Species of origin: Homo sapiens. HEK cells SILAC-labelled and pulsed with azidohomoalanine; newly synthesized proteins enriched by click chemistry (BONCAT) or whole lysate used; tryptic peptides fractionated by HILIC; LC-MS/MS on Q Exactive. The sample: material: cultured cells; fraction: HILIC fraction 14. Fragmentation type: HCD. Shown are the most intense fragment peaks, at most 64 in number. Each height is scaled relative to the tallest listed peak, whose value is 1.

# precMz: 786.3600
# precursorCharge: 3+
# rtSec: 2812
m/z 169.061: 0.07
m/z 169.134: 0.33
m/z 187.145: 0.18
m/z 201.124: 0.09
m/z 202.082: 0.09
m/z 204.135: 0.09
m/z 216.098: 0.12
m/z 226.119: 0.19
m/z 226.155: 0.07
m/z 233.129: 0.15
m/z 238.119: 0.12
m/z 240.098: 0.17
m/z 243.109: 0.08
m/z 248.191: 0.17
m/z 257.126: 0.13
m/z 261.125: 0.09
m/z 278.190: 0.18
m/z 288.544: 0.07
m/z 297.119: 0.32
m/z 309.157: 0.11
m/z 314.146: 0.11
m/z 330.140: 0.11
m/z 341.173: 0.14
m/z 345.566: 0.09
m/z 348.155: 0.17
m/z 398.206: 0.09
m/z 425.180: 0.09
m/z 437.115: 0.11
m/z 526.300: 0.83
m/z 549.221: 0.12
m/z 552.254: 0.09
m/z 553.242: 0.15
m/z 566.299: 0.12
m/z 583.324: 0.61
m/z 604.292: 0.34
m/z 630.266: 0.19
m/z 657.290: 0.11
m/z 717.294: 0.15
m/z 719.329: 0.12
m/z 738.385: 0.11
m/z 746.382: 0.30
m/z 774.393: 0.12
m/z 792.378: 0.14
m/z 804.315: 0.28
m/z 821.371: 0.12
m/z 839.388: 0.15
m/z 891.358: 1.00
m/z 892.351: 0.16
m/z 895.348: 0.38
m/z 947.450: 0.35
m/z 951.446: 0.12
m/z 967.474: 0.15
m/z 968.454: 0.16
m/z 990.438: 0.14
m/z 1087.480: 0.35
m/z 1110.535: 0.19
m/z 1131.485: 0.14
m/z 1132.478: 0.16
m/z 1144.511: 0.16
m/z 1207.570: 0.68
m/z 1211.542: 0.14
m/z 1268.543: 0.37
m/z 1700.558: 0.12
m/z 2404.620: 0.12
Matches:
1. QGQQQSYNQSPYSNYGPPQGK picked at isotope +1	85%
Theoretical neutral mass: 2355.0516 Da | Intensity explained: 40% | Source protein: Interleukin enhancer-binding factor 3 (ILF3, Q12906) | Organism: Homo sapiens | Precursor neutral mass: 2356.058 Da (M+1 peak)
Ion assignments: y2 (204.135), y5 (526.300), y6 (583.324), y7 (746.382), y9 (947.450), y10 (1110.535), y11 (1207.570), y11++ (604.292), b3 (314.146), b6 (657.290), y6-NH3 (566.299), b2-NH3 (169.061), b3-NH3 (297.119), b4-NH3 (425.180), b5-H2O (552.254), b5-NH3 (553.242), b10-H2O (1131.485), b10-NH3 (1132.478), internal NQS (330.140), internal SPY (348.155)